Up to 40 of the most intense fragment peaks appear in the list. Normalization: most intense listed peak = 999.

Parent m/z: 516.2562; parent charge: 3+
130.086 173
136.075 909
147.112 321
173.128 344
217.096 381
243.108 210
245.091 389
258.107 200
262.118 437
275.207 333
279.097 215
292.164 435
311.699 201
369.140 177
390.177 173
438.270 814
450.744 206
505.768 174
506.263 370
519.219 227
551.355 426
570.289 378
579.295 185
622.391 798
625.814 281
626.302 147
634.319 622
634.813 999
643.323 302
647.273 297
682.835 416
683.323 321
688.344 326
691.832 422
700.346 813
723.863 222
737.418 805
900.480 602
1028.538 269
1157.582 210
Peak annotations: y(1) at 147.112 | y(2) at 275.207 | y(3) at 438.270 | y(4) at 551.355 | y(5) at 622.391 | y(5)++ at 311.699 | y(6) at 737.418 | y(7) at 900.480 | y(7)++ at 450.744 | y(8) at 1028.538 | y(9) at 1157.582 | y(9)++ at 579.295 | y(10)++ at 643.323 | y(11)++ at 700.346 | b(2) at 262.118 | b(3) at 390.177 | b(4) at 519.219 | b(5) at 647.273 | y(1)-NH3 at 130.086 | y(8)-H2O++ at 505.768 | y(8)-NH3++ at 506.263 | y(9)-H2O++ at 570.289 | y(10)-H2O++ at 634.319 | y(10)-NH3++ at 634.813 | b(2)-NH3 at 245.091 | internal NQ at 243.108 | internal QE at 258.107 | internal YD at 279.097 | internal YK at 292.164 | Y immonium at 136.075
Top hit: FNQEQYDAIYKK (0.99)
PTMs: none; Formula: C71H103N17O22; Monoisotopic mass: 1545.7464 Da; Mass error: +0.3 ppm; Share of listed intensity explained: 80%; Bond coverage: 11 of 11; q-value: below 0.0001; Protein match: Uncharacterized protein (CLOSTASPAR_02729, C0D0E3); Taxon: [Clostridium] asparagiforme; Measured neutral mass: 1545.747 Da; Stretches of unproven order: none

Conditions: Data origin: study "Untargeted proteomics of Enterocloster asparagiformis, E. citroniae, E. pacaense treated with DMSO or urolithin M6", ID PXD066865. Experimental condition: material: cell lysate; treatment: vehicle (DMSO); time: 4 h. Digest: trypsin. The peptides were measured on Orbitrap Fusion.